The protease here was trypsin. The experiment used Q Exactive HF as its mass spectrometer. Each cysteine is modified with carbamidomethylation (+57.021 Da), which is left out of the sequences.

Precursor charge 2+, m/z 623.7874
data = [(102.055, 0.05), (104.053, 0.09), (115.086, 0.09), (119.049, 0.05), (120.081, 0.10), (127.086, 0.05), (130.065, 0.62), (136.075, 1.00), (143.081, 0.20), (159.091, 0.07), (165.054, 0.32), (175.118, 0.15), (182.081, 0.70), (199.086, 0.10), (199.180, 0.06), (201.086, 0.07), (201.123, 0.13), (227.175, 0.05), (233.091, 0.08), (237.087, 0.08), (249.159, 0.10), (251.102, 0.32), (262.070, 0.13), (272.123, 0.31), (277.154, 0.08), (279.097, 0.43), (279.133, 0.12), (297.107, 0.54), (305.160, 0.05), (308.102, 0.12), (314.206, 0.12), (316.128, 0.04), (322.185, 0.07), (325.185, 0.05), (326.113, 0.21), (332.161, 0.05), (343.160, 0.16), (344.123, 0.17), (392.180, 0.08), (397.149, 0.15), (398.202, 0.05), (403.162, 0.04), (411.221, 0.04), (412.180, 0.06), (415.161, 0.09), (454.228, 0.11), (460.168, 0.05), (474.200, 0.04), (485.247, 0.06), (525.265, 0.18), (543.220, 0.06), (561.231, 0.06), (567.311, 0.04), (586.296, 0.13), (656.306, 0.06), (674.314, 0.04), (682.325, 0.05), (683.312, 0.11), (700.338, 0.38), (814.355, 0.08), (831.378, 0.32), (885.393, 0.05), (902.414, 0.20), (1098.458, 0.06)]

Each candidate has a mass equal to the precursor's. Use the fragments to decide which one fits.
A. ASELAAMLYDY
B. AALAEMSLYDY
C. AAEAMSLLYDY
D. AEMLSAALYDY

The answer is C. Series b and y, matched ions: 4 for A, 5 for B, 9 for C and 5 for D.

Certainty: near certain
Peak assignments: 102.06: immonium E | 104.05: immonium M | 115.09: a2 | 136.08: immonium Y | 143.08: b2 | 182.08: y1 | 272.12: b3 | 279.10: y2-H2O | 297.11: y2 | 314.21: int SLL | 332.16: int MSL | 343.16: b4 | 392.18: int LYD | 403.16: int AEAM | 460.17: y3 | 474.20: b5 | 543.22: b6-H2O | 561.23: b6 | 656.31: b7-H2O | 674.31: b7